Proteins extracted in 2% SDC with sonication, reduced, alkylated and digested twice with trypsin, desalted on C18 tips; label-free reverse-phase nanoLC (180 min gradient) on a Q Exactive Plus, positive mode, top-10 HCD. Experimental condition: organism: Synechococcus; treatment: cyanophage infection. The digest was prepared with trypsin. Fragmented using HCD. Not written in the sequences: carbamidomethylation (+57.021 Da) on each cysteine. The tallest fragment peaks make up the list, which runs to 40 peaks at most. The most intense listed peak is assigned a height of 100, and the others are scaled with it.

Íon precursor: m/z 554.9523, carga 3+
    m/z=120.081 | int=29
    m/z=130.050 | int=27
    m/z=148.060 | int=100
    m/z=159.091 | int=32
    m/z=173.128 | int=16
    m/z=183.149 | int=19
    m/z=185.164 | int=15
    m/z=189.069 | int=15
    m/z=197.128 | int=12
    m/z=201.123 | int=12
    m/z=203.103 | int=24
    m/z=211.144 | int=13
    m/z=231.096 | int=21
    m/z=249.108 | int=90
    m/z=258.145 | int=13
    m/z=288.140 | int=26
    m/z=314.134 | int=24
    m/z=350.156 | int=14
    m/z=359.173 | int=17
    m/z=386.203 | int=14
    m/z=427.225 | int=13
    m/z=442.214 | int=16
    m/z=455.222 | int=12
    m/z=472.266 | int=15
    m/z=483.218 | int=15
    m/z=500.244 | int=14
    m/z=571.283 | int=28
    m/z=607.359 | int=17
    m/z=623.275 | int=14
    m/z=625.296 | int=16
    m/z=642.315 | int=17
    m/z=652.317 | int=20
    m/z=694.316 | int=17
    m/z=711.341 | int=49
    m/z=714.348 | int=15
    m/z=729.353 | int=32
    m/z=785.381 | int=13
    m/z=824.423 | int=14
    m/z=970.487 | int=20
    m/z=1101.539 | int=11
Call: SGLQNAASIAGMVLTTE (99%)
Modified residues: none; Chemical formula: C69H119N19O26S; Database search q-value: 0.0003; Precursor neutral mass: 1661.835 Da; Specificity: one end was not made by the enzyme
Identified fragments:
    m/z=120.081 | int=29 | assignment=unassigned
    m/z=130.050 | int=27 | assignment=y1-H2O
    m/z=148.060 | int=100 | assignment=y1
    m/z=159.091 | int=32 | assignment=unassigned
    m/z=173.128 | int=16 | assignment=internal-SI-CO
    m/z=183.149 | int=19 | assignment=unassigned
    m/z=185.164 | int=15 | assignment=unassigned
    m/z=189.069 | int=15 | assignment=internal-GM
    m/z=197.128 | int=12 | assignment=unassigned
    m/z=201.123 | int=12 | assignment=internal-SI
    m/z=203.103 | int=24 | assignment=internal-TT
    m/z=211.144 | int=13 | assignment=unassigned
    m/z=231.096 | int=21 | assignment=y2-H2O
    m/z=249.108 | int=90 | assignment=y2
    m/z=258.145 | int=13 | assignment=b3
    m/z=288.140 | int=26 | assignment=internal-GMV
    m/z=314.134 | int=24 | assignment=unassigned
    m/z=350.156 | int=14 | assignment=y3
    m/z=359.173 | int=17 | assignment=internal-AGMV
    m/z=386.203 | int=14 | assignment=b4
    m/z=427.225 | int=13 | assignment=unassigned
    m/z=442.214 | int=16 | assignment=unassigned
    m/z=455.222 | int=12 | assignment=unassigned
    m/z=472.266 | int=15 | assignment=unassigned
    m/z=483.218 | int=15 | assignment=b5-NH3
    m/z=500.244 | int=14 | assignment=b5
    m/z=571.283 | int=28 | assignment=b6
    m/z=607.359 | int=17 | assignment=unassigned
    m/z=623.275 | int=14 | assignment=unassigned
    m/z=625.296 | int=16 | assignment=b7-NH3
    m/z=642.315 | int=17 | assignment=b7
    m/z=652.317 | int=20 | assignment=unassigned
    m/z=694.316 | int=17 | assignment=unassigned
    m/z=711.341 | int=49 | assignment=b8-H2O
    m/z=714.348 | int=15 | assignment=unassigned
    m/z=729.353 | int=32 | assignment=b8
    m/z=785.381 | int=13 | assignment=unassigned
    m/z=824.423 | int=14 | assignment=b9-H2O
    m/z=970.487 | int=20 | assignment=b11
    m/z=1101.539 | int=11 | assignment=b12